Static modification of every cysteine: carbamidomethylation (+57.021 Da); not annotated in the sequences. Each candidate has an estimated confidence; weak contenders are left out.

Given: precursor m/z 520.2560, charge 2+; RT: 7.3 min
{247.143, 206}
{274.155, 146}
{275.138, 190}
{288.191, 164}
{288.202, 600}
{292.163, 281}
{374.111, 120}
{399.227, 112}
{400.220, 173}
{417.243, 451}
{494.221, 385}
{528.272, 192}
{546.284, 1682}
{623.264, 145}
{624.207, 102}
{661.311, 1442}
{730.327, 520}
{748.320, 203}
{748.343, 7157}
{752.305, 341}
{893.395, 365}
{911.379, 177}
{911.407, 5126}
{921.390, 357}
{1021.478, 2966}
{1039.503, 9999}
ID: KYSDEELR [99%]
Elemental formula: C44H70N12O17; Calculated mass: 1038.4982 Da; Error: -0.7 ppm; Bond coverage: 6 of 7; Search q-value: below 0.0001; Source protein: V-type proton ATPase subunit H (VMA13, P41807); Organism: Saccharomyces cerevisiae
Explained peaks: 274.155 b2-H2O, 275.138 b2-NH3, 288.202 y2, 292.163 b2, 400.220 y3-NH3, 417.243 y3, 494.221 b4, 528.272 y4-H2O, 546.284 y4, 623.264 b5, 661.311 y5, 730.327 y6-H2O, 748.343 y6, 752.305 b6, 893.395 y7-H2O, 911.407 y7, 1039.503 precursor

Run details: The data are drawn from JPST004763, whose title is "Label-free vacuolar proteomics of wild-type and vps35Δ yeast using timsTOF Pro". Sample source (organism): Saccharomyces cerevisiae. Sample conditions: strain: BY4741; material: isolated vacuoles; genotype: wild type; time: stationary phase. Proteolysis: trypsin. The experiment used timsTOF Pro as its mass spectrometer.